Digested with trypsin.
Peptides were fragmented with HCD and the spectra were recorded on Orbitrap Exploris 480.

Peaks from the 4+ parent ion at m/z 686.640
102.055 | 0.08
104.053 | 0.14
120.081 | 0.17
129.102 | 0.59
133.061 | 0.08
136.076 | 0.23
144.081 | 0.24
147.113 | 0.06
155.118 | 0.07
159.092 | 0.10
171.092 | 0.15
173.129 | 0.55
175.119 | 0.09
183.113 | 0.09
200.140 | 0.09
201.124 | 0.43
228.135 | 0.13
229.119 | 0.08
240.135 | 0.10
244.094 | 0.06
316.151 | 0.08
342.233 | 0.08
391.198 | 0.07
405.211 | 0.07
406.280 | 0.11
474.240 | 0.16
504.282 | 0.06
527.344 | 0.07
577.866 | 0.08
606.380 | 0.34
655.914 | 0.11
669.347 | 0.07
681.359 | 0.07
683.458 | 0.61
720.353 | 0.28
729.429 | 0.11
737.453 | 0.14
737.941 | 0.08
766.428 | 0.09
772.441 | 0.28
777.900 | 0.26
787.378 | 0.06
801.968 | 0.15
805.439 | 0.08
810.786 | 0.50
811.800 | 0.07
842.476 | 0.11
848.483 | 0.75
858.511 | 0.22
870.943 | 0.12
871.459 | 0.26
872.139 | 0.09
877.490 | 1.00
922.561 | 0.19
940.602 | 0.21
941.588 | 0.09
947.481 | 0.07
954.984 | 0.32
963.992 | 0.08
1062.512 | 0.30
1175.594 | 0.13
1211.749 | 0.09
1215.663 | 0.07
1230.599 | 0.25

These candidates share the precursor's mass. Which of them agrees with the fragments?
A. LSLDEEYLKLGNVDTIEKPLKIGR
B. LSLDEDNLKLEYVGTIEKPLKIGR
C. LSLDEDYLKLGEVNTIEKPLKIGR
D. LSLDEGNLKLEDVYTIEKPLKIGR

LSLDEDNLKLEYVGTIEKPLKIGR, candidate B.

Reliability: 99%
Ions assigned: 102.055 imm E, 136.076 imm Y, 173.129 a2, 175.119 y1, 183.113 b2-H2O, 200.140 int. NL-CO, 201.124 b2, 228.135 int. NL, 229.119 int. LD, 316.151 int. SLD, 342.233 y6++, 406.280 y7++, 527.344 y9++, 577.866 y10++, 606.380 y11++, 655.914 y12++, 683.458 y6, 729.429 y19+++, 737.453 y13++, 772.441 y20+++, 801.968 y14++, 810.786 y21+++, 848.483 y22+++, 858.511 y15++, 877.490 y23+++, 922.561 y16++, 940.602 y8, 1211.749 y11, 1215.663 y21++